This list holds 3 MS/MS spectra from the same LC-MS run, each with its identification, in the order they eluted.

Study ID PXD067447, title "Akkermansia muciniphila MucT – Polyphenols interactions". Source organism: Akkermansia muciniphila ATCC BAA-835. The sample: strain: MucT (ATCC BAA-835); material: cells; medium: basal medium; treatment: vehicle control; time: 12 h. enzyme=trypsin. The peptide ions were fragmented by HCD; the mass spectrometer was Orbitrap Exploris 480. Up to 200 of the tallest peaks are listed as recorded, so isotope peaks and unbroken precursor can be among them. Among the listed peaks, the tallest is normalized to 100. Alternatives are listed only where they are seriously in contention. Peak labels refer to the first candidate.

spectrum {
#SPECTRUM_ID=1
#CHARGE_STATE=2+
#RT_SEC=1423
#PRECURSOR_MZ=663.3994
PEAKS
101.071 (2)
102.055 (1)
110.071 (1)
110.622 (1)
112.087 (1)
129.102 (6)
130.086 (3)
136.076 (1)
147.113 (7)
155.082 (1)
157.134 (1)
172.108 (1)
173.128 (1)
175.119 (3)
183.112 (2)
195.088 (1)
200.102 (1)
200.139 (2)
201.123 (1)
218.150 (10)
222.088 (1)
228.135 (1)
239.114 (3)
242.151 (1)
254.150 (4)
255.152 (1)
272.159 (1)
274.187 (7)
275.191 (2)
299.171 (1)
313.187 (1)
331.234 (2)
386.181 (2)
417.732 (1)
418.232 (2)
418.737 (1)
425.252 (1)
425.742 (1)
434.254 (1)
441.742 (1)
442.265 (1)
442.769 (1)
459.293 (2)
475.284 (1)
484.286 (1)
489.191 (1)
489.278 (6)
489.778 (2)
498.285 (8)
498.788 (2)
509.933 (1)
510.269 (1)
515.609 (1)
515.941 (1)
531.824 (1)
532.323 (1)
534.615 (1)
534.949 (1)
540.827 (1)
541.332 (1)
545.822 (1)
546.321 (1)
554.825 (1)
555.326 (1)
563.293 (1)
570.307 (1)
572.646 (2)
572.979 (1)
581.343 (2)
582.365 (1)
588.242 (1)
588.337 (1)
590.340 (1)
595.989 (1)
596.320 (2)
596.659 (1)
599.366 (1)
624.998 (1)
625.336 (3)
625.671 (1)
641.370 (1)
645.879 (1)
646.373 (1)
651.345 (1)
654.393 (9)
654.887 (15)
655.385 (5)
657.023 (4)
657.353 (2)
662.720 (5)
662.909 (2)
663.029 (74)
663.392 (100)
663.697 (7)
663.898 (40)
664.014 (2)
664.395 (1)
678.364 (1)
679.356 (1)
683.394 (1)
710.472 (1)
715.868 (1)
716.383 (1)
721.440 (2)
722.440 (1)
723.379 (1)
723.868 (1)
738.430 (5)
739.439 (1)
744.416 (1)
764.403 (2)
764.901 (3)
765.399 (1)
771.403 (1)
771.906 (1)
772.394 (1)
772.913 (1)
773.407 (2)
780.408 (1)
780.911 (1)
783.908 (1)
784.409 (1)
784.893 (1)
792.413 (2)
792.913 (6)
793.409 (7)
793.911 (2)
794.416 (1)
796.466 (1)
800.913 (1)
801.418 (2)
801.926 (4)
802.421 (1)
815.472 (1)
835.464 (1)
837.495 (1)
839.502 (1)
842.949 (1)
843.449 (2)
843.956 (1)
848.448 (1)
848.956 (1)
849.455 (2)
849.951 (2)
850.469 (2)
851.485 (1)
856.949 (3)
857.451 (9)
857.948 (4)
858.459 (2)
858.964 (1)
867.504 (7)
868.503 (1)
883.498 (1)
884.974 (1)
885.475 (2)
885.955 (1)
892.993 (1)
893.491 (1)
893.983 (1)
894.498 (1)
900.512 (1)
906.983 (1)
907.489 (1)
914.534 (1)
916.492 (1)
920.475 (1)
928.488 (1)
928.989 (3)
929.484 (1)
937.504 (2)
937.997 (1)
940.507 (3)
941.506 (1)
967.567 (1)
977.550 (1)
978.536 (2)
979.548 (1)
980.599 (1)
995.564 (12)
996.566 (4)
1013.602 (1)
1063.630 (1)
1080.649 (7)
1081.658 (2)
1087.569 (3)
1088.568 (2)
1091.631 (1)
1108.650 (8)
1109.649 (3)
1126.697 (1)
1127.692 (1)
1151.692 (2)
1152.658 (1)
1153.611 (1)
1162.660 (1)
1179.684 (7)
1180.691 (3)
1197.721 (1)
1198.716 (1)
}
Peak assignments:
147.113 → y1
218.150 → y2
331.234 → y3
459.293 → y4
588.337 → y5
744.416 → y7
900.512 → y8
1013.602 → y9
1126.697 → y10
1197.721 → y11
599.366 → y11(2+)
200.102 → b2
313.187 → b3
582.365 → b5
867.504 → b8
434.254 → b8(2+)
995.564 → b9
498.285 → b9(2+)
1108.650 → b10
554.825 → b10(2+)
1179.684 → b11
590.340 → b11(2+)
129.102 → y1-18
130.086 → y1-17
200.139 → y2-18
201.123 → y2-17
442.265 → y4-17
883.498 → y8-17
721.440 → b7-17
850.469 → b8-17
425.252 → b8-18(2+)
425.742 → b8-17(2+)
977.550 → b9-18
978.536 → b9-17
489.278 → b9-18(2+)
1091.631 → b10-17
545.822 → b10-18(2+)
1162.660 → b11-17
581.343 → b11-18(2+)
101.071 → a1
172.108 → a2
967.567 → a9
1080.649 → a10
1151.692 → a11
654.393 → precursor-18(2+)
654.887 → precursor-17(2+)
242.151 → int(QI)
102.055 → imm. E
112.087 → imm. R-17
489.778 → b9-18(2+) iso1
498.788 → b9(2+) iso1
546.321 → b10-18(2+) iso1
555.326 → b10(2+) iso1
655.385 → precursor-17(2+) iso1
722.440 → b7-17 iso1
868.503 → b8 iso1
996.566 → b9 iso1
1081.658 → a10 iso1
1109.649 → b10 iso1
1127.692 → y10 iso1
1180.691 → b11 iso1
1198.716 → y11 iso1
Likeliest peptide: QALLRGVEQIAK (confidence 99%)

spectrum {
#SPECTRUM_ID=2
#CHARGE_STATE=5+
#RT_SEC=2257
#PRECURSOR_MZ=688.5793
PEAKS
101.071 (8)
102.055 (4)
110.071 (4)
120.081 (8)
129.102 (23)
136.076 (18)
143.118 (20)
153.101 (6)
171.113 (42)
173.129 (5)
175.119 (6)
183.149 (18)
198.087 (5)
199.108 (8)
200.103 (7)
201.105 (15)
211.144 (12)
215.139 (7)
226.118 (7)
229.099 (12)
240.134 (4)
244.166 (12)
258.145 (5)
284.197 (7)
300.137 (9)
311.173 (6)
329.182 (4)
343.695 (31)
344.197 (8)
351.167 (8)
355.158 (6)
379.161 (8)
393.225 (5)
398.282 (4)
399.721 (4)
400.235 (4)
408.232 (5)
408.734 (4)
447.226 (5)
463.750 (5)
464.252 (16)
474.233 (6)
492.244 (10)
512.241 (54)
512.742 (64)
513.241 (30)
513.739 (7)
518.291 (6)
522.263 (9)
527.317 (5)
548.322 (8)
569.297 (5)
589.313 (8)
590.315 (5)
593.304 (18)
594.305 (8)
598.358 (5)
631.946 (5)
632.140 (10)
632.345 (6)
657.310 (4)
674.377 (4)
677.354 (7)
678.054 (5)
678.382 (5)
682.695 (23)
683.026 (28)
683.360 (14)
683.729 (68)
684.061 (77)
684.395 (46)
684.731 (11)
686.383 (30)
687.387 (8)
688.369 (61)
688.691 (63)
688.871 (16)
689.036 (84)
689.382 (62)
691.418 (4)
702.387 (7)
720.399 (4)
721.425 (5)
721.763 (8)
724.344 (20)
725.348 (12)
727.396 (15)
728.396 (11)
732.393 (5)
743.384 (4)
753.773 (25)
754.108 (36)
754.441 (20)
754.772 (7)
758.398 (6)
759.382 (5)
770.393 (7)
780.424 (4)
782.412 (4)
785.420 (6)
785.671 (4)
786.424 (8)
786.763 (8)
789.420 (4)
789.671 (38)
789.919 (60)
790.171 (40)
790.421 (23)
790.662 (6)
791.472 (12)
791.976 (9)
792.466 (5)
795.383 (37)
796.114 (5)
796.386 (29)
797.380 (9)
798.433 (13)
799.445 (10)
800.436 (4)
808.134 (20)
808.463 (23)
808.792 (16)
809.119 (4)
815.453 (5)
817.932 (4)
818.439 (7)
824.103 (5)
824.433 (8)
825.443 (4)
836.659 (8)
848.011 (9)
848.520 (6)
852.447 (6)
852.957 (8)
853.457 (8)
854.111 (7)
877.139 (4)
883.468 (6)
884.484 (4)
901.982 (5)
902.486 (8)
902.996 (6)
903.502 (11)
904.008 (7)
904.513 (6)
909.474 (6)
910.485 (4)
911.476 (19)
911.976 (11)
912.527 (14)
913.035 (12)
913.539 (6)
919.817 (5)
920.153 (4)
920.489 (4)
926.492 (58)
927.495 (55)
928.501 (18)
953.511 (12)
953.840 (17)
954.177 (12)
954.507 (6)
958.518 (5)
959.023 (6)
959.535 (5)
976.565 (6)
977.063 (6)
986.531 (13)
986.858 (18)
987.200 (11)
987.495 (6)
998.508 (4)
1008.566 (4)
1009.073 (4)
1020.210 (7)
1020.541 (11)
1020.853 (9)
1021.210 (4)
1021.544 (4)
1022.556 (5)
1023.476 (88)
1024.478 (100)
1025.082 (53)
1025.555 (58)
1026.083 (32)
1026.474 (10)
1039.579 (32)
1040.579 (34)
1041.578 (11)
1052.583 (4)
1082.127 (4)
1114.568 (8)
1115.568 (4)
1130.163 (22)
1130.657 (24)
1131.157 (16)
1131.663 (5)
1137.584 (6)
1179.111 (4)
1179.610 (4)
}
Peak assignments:
518.291 → y5
686.383 → y7
343.695 → y7(2+)
400.235 → y8(2+)
1114.568 → y11
852.447 → y17(2+)
901.982 → y18(2+)
958.518 → y19(2+)
1022.556 → y20(2+)
758.398 → y23(3+)
796.114 → y24(3+)
919.817 → y27(3+)
953.511 → y28(3+)
986.531 → y29(3+)
1020.210 → y30(3+)
171.113 → b2
284.197 → b3
129.102 → y1-18
911.476 → y9-17
153.101 → b2-18
1039.579 → b21-18(2+)
143.118 → a2
102.055 → imm. E
344.197 → y7(2+) iso1
687.387 → y7 iso1
902.486 → y18(2+) iso1
920.153 → y27(3+) iso1
920.489 → y27(3+) iso2
953.840 → y28(3+) iso1
954.177 → y28(3+) iso2
954.507 → y28(3+) iso3
959.023 → y19(2+) iso1
986.858 → y29(3+) iso1
987.200 → y29(3+) iso2
1020.541 → y30(3+) iso1
1115.568 → y11 iso1
Likeliest peptide: AVIPTVTEEILDGGKIVASTTTKGEEIPAGEKGK (confidence 90%)
Probably mixed in: AKVVEAEAQIPMAMAEAFR (3+), giving y1 175.119, y3 393.225, y4 522.263, b5 527.317, y5 593.304, b6 598.358, y6 724.344, b7 727.396, y7 795.383, b8 798.433, b9 926.492, y9 1023.476

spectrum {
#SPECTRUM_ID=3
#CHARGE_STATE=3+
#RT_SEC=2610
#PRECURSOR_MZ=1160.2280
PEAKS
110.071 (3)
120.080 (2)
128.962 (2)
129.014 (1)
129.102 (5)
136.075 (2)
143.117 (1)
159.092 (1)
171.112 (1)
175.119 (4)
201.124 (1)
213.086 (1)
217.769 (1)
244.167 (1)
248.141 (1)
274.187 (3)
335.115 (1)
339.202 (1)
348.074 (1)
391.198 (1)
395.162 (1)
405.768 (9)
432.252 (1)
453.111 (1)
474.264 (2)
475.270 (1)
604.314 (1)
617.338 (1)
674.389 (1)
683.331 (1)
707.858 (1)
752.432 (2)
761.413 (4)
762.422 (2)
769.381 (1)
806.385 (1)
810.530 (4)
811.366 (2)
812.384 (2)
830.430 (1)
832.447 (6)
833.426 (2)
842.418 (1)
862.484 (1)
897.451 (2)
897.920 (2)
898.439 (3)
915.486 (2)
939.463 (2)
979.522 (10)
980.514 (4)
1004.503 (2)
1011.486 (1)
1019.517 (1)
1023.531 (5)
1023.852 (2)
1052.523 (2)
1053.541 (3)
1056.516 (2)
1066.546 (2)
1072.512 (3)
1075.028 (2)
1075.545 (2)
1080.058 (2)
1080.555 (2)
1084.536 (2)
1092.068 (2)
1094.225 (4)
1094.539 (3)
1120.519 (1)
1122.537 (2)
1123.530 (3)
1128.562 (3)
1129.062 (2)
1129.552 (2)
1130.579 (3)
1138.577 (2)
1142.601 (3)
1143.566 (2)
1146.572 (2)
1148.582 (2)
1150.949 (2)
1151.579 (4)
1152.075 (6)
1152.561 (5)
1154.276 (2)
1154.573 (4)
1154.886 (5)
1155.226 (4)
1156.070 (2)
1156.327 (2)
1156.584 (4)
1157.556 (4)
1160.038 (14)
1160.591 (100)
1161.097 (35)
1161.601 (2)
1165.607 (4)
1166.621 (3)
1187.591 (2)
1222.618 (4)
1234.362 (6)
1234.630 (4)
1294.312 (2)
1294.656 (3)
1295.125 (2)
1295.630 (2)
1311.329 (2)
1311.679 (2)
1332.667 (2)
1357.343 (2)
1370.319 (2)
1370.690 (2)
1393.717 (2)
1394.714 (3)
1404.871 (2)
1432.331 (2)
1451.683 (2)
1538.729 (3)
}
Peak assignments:
175.119 → y1
274.187 → y2
474.264 → y4
674.389 → y6
761.413 → y7
832.447 → y8
979.522 → y9
1222.618 → y11
1451.683 → y13
1538.729 → y14
391.198 → b3
811.366 → b6
939.463 → b7
1052.523 → b8
1165.607 → b9
769.381 → b12(2+)
833.426 → b14(2+)
897.451 → b15(2+)
1157.556 → b20(2+)
898.439 → y16-18(2+)
1148.582 → b9-17
1120.519 → b19-17(2+)
120.080 → imm. F
136.075 → imm. Y
159.092 → imm. W
475.270 → y4 iso1
762.422 → y7 iso1
Likeliest peptide: KFDEYQKLIEENAGQFSDNGWFASTVAEVR (confidence 99%)